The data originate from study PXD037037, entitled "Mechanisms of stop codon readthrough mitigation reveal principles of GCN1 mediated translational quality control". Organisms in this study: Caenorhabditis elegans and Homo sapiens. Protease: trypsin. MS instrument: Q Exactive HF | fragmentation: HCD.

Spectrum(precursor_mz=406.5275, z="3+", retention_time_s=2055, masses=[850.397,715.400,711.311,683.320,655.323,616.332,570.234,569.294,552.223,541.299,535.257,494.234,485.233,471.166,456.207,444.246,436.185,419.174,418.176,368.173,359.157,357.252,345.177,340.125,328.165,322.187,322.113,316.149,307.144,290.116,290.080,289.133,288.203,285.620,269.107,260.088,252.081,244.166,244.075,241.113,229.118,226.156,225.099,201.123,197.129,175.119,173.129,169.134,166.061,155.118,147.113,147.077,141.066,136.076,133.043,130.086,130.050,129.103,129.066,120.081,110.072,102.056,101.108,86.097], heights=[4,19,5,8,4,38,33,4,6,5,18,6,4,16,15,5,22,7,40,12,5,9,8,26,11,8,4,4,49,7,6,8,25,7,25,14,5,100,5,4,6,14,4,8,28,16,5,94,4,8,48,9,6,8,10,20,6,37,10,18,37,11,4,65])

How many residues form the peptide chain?
Number of residues: 10.

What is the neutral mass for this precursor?
(m/z − 1.00728) × 3 = 1216.561 Da.

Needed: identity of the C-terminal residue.
Lysine, i.e. K.

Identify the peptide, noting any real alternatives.
VMHSDIVEC[Carbamidomethyl]K
Reliability: 99%

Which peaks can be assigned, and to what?
86.097: L/I immonium | 307.144: y2 | 147.113: y1 | 418.176: y3-18 | 110.072: H immonium | 129.103: y1-18 | 570.234: b5 | 340.125: int(HSD) | 436.185: y3 | 130.086: y1-17 | 535.257: y4 | 471.166: int(MHSD) | 368.173: b3 | 102.056: E immonium | 133.043: C(cam) immonium | 683.320: b6 | 289.133: y2-18 | 285.620: b5^2 | 290.116: y2-17 | 552.223: b5-18 | 494.234: y8^2 | 850.397: y7 | 485.233: y8-18^2 | 322.113: int(HSD-18) | 316.149: int(SDI) | 101.108: K immonium | 655.323: a6

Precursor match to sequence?
That is an error of +2.2 ppm, since the calculated m/z is 406.5266.

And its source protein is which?
Nematode cuticle collagen N-terminal domain-containing protein (col-124, Q9NAR3, Caenorhabditis elegans), residues 45 to 54.